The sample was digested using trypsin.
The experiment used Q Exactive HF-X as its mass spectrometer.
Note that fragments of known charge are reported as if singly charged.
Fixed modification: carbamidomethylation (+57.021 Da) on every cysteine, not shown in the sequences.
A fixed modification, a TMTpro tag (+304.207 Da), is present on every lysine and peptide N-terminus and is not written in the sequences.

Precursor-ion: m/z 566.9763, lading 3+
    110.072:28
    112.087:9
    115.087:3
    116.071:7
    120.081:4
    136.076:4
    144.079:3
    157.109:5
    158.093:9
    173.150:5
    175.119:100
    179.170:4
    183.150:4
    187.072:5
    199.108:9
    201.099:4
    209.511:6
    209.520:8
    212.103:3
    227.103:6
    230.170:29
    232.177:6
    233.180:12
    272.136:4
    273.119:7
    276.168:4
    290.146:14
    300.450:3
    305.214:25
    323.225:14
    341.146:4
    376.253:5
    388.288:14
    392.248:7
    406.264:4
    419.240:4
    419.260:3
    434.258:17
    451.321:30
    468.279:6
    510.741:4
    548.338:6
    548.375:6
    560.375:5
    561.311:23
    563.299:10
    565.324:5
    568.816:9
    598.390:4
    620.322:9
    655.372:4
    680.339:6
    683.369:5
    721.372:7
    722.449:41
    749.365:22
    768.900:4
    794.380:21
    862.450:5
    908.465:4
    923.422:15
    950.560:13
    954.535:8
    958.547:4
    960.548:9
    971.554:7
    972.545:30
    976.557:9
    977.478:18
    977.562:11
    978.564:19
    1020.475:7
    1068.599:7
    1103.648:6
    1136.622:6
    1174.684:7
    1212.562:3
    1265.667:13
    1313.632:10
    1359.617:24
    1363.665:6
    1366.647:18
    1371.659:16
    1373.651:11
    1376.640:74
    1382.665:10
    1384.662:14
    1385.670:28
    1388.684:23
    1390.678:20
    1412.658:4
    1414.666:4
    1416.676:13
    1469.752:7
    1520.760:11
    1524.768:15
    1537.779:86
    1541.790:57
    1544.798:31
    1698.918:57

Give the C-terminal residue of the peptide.
It is arginine (R).

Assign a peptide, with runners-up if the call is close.
EEGELDKDR [confident]

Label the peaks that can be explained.
y1 at 175.119 | y2 at 290.146 | y3 at 722.449 | y4 2+ at 419.240 | y5 at 950.560 | y7 at 1136.622 | y7 2+ at 568.816 | y8 at 1265.667 | b1 at 434.258 | b2 at 563.299 | b3 at 620.322 | b4 at 749.365 | b5 at 862.450 | b6 at 977.478 | y1-H2O at 157.109 | y1-NH3 at 158.093 | y2-H2O at 272.136 | y2-NH3 at 273.119 | a1 at 406.264 | a4 at 721.372 | precursor at 1698.918 | R-NH3 immonium at 112.087 | tag ion at 305.214